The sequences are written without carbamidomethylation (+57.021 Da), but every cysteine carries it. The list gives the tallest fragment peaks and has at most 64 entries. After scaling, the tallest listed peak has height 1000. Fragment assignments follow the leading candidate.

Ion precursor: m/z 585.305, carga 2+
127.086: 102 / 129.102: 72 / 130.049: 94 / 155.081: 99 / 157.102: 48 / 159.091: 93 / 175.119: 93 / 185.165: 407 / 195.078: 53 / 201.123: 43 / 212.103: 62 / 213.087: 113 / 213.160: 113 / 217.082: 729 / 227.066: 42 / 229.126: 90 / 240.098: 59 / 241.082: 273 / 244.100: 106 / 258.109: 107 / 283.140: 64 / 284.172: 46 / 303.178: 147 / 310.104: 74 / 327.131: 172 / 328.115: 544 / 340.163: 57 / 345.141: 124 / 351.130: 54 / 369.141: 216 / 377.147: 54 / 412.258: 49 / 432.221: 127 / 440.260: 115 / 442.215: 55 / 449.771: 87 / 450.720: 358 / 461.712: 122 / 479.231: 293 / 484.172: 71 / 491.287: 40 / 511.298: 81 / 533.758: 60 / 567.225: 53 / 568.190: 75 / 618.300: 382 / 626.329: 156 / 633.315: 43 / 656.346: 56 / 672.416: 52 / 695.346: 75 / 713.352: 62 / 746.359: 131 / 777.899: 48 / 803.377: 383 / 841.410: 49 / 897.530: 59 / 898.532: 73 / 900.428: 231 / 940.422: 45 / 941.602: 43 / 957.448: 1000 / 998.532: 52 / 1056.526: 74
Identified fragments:
y1 +R 175.12
y3 +GA 303.18
y4 +E 432.22
y5 +W 618.30
y6 +Q 746.36
y7 +G 803.38
y8 +P 900.43
y8 2+ 450.72
y9 +G 957.45
y9 2+ 479.23
y10 +V 1056.53
b2 +LV 213.16
y9-NH3 940.42
a2 185.17
internal GP-CO 127.09
internal GP 155.08
internal GPG 212.10
internal EGA-H2O 240.10
internal EGA 258.11
internal PGQ 283.14
internal GPGQ 340.16
immonium W 159.09
Top hit: LVGPGQWEGAR, 0.99
Modifications: none
Formula: C52H80N16O15
Calculated monoisotopic mass: 1168.5989 Da
Bond coverage: 9 of 10
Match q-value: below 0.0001
Neutral mass: 1168.595 Da
Residues the ladder does not order: G9-A10

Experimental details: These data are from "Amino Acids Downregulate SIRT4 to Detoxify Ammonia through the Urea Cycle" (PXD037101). The sample material stems from Mus musculus. The study asks how amino acids regulate ammonia removal and shows that SIRT4 removes lysine carbamylation from ornithine transcarbamylase (OTC K307) to inactivate it. These two runs are carbamyl-lysine-enriched peptide analyses of mouse liver, used to screen for carbamylated proteins. The sample: material: liver; extract: carbamyl-lysine peptide immunoenrichment. Protein cleavage by trypsin. Peptides were fragmented with HCD and the spectra were recorded on Orbitrap Fusion Lumos.